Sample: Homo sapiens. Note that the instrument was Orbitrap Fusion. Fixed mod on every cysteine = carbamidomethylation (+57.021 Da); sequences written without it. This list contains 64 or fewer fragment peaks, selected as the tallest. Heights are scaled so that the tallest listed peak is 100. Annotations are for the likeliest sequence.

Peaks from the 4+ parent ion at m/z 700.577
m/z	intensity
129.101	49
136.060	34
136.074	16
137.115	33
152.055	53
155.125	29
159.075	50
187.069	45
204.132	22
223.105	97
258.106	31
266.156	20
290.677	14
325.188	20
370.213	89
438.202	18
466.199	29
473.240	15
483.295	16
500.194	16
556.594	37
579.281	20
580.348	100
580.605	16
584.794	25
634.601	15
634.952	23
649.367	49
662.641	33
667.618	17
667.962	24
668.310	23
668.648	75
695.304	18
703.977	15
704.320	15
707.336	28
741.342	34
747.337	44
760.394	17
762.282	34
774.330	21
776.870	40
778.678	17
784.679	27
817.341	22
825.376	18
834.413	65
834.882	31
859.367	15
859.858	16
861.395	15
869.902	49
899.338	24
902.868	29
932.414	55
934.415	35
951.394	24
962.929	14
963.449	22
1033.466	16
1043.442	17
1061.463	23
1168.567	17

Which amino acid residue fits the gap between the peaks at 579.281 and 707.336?
The gap comes to 128.055. The residue that fits is glutamine (Q), residue mass 128.059.

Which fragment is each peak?
137.115 -> y1-H2O, 155.125 -> y1, 159.075 -> a2, 187.069 -> b2, 258.106 -> b3, 266.156 -> y2-NH3, 290.677 -> y5++, 325.188 -> y6-H3PO4++, 370.213 -> y3, 438.202 -> y7++, 466.199 -> b5, 483.295 -> y4, 500.194 -> internal PSAED, 556.594 -> b16+++, 579.281 -> b6, 580.348 -> y5, 584.794 -> b11++, 649.367 -> y6-H3PO4, 707.336 -> b7, 747.337 -> y6, 776.870 -> b15++, 825.376 -> b16-H2O++, 861.395 -> b17-NH3++, 869.902 -> b17++, 932.414 -> y8, 934.415 -> b18++, 962.929 -> b19++, 1043.442 -> y9-H2O, 1061.463 -> y9, 1168.567 -> b11

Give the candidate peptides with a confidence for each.
DAAAHLQTSHK(+8.01)PSAEDAEGQS(+79.97)PLSQK(+8.01)
Assignment confidence: very high

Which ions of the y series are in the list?
y1, y3, y4, y5, y6, y7, y8 and y9.